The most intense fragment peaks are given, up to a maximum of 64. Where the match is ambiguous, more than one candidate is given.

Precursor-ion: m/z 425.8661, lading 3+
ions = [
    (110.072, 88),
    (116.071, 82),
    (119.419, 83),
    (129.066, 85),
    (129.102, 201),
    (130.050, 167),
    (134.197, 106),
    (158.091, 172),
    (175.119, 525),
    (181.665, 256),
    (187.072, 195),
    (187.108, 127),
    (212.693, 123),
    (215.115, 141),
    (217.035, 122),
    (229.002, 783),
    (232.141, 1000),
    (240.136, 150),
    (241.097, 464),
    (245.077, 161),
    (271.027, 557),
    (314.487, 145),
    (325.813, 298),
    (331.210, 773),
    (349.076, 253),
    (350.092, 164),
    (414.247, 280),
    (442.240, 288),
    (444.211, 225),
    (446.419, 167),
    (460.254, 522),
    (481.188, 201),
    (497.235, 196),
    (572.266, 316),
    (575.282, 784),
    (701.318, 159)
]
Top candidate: KEGEAGEDEVGR [almost certain]
PTMs: none
Chemical formula: C50H82N16O23
Monoisotopic mass: 1274.5739 Da
Error: +2.0 ppm
Cleavages seen: 7 of 11
From protein: Ribosome-recycling factor (frr, P9WGY1)
Order not fixed by the main ion series: K1-E4, A5-G6
Labelled peaks: 129.07 -> internal AG | 158.09 -> y1-NH3 | 175.12 -> y1 | 187.07 -> internal EG | 215.12 -> y2-NH3 | 232.14 -> y2 | 240.14 -> b2-H2O | 245.08 -> internal ED | 331.21 -> y3 | 442.24 -> y4-H2O | 444.21 -> b4 | 460.25 -> y4 | 497.24 -> b5-H2O | 572.27 -> b6 | 575.28 -> y5 | 701.32 -> b7

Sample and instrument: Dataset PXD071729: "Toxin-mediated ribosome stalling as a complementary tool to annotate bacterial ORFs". Organism(s): Mycobacterium tuberculosis H37Rv. Cleavage enzyme: trypsin. Acquired on Orbitrap Eclipse.